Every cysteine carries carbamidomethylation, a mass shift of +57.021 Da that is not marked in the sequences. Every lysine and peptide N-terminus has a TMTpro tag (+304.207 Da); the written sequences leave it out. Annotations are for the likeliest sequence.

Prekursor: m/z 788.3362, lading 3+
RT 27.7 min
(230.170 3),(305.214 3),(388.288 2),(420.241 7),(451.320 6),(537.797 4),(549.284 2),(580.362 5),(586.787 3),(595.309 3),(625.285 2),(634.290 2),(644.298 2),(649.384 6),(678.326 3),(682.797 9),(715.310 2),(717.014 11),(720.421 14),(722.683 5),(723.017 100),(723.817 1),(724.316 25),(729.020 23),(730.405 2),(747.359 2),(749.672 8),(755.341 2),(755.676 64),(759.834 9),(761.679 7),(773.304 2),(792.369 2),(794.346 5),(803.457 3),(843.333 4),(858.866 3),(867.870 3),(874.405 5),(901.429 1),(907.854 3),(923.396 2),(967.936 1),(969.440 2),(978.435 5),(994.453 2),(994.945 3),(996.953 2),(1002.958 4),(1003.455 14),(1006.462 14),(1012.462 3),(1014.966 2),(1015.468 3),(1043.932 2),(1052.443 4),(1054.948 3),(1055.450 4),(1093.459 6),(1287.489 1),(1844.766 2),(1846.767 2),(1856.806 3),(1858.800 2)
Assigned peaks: y1 +K at 451.320; y2 +E at 580.362; y3 +S(+79.97) at 747.359; y11^2 at 843.333; y12^2 +E at 907.854; b1 +D at 420.241; b2 +E at 549.284; b3 +E at 678.326; b4 +N at 792.369; b6 +GE at 978.435; b7 +D at 1093.459; b8^2 +R at 625.285; b9^2 +D at 682.797; b10^2 +T(+79.97) at 773.304; y3-98 at 649.384; y4-98 at 720.421; y5-98 at 901.429; y7-98^2 at 586.787; y8-98^2 at 644.298; y11-98^2 at 794.346; y12-98^2 at 858.866; y13-98^2 at 923.396; b10-98^2 at 724.316; b11-98^2 at 759.834; precursor-98^3 at 755.676; intact tag at 305.214
Candidate sequences: {"DEENGEDRDT(+79.97)AS(+79.97)EK": "very high"}
Formula: C76[13C]14H147N21[15N]4O44P2
Error: +0.3 ppm
Matched intensity: 43%
Cleavages seen: 12 of 13
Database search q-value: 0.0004
Observed mass: 2361.987 Da

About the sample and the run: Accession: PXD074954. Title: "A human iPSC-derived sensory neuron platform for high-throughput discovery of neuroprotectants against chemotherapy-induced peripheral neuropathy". Derived from Homo sapiens. For digestion, trypsin was used. Tandem mass spectra were obtained on Orbitrap Ascend by means of HCD fragmentation.